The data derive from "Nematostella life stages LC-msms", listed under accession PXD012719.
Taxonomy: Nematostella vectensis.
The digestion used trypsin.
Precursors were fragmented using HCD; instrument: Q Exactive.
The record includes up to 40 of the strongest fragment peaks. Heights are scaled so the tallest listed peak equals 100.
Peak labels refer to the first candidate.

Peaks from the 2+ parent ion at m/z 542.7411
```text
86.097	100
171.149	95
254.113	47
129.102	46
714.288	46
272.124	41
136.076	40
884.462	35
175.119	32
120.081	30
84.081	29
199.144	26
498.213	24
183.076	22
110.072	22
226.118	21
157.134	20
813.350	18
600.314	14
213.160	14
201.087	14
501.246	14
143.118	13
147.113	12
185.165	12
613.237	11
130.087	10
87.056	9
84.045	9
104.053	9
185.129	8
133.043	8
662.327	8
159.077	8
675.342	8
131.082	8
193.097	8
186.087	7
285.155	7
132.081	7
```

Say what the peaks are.
133.043: imm(C(cam))
136.076: imm(Y)
175.119: y1
183.076: b2-H2O
201.087: b2
254.113: b3-H2O
272.124: b3
498.213: y3
613.237: y4
714.288: y5
813.350: y6

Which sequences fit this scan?
(ac)-ASAVTDYC(cam)R
Conf.: 99%

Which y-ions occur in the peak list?
y1, y3, y4, y5 and y6.